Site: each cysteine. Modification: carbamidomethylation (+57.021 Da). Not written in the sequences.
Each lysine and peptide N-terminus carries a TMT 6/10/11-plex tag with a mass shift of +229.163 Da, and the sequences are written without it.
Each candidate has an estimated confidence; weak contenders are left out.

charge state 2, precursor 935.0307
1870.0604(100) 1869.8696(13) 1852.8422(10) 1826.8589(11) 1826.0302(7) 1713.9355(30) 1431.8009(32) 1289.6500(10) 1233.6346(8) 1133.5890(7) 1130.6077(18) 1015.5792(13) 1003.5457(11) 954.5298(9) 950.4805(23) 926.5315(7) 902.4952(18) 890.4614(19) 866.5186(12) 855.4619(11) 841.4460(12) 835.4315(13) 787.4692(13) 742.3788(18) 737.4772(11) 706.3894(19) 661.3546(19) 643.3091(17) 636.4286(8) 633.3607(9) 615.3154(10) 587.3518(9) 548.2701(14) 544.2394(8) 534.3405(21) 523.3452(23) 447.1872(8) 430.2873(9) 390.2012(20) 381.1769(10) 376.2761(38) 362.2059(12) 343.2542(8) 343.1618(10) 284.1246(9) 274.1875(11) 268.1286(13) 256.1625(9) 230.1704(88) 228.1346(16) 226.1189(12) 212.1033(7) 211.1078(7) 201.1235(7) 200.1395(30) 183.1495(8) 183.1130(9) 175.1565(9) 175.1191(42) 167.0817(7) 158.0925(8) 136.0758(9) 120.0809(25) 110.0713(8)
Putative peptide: CTGLTQIETLFK
Est. probability: 0.99
Modifications: only the fixed ones
Chemical formula: C78[13C]8H143N17[15N]2O24S
Calculated monoisotopic mass: 1868.0483 Da
Error: -0.8 ppm
Matched intensity: 30%
Protein match: Creatine kinase B-type (CKB, P12277)
Residues: 254-265
Species: Homo sapiens
Specificity: one end was not made by the enzyme
Order not shown by the fragments: T2-G3, T5-Q6
Fragment ions:
230.1704 → cleaved tag
376.2761 → y1+
120.0809 → F immonium
523.3452 → y2+
390.2012 → b1+
890.4614 → b6+
661.3546 → b4+
548.2701 → b3+
362.2059 → a1+
866.5186 → y5+
737.4772 → y4+
1003.5457 → b7+
633.3607 → a4+
636.4286 → y3+
1233.6346 → b9+

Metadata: The sample was taken from Homo sapiens. Sample conditions: material: esophageal biopsy; multiplexed: Barrett's esophagus, paired adjacent normal and non-Barrett's control biopsies. Proteolysis was carried out with trypsin. The mass spectrometer was Q Exactive HF-X. The peak lists were processed by MaxQuant, which moves fragments of known charge to their 1+ m/z.